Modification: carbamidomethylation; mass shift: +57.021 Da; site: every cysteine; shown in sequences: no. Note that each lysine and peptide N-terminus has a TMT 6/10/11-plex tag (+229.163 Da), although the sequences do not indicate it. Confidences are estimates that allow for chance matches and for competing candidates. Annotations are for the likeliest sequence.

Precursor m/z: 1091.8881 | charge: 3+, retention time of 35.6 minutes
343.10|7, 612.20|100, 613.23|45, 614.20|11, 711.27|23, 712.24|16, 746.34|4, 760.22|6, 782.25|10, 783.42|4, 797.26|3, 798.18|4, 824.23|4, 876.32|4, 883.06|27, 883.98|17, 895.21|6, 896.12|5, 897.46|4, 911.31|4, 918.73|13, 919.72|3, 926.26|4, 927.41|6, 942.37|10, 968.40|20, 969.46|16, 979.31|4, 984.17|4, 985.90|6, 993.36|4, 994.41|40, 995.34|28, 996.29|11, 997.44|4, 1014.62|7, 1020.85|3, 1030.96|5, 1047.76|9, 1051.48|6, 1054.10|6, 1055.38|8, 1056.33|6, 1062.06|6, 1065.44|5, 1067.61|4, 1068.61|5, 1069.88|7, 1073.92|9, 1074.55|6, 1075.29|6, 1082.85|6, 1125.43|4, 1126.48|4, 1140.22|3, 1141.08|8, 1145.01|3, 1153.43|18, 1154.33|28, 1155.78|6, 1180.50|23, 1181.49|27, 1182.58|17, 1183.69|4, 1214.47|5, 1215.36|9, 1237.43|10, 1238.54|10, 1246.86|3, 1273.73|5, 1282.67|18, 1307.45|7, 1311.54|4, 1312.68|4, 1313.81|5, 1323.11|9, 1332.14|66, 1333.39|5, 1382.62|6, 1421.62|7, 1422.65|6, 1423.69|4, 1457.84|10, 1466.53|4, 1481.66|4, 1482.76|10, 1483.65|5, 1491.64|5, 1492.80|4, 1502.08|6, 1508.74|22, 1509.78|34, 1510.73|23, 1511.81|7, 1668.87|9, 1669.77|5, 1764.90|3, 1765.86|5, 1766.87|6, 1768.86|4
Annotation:
343.10,y(3)
612.20,y(6)
613.23,y(6) M+1
711.27,y(7)
782.25,y(8)
783.42,y(8) M+1
824.23,b(5)
911.31,y(9)
968.40,y(10)
994.41,b(7)
995.34,b(7) M+1
1047.76,y(21)++
1051.48,b(8)
1067.61,y(11)
1153.43,b(20)++
1180.50,b(9)
1214.47,y(12)
1237.43,b(10)
1282.67,y(26)++
1332.14,b(24)++
1421.62,b(12)
1422.65,b(12) M+1
1491.64,b(13)-NH3
1492.80,b(13)-NH3 M+1
1508.74,b(13)
1668.87,y(16)
1669.77,y(16) M+1
1765.86,y(17)
1766.87,y(17) M+1
Best match: MSVYNAVGEGPSSPPQ[+0.9840]EVFVGEAVPTAAPR
Reliability: 40%
Could also be: MSVYNAVGEGPSSPPQEVFVGEAVPTAAPR as its M+1 isotope (25%); MSVYN[+0.9840]AVGEGPSSPPQEVFVGEAVPTAAPR (15%)
Measured neutral mass: 3272.642 Da

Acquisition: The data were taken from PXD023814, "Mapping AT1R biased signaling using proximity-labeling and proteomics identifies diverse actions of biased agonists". Organism of origin: Homo sapiens. Experimental condition: material: cells (streptavidin-enriched proximity-labeled proteins); genotype: doxycycline-inducible AT1R-APEX overexpression; extract: biotin-streptavidin enrichment; method: TMT multiplexed labeling, Orbitrap. For digestion, trypsin was used. The technique used to fragment the peptides was CID. Fragments were measured at unit resolution, so match them within 0.5 m/z.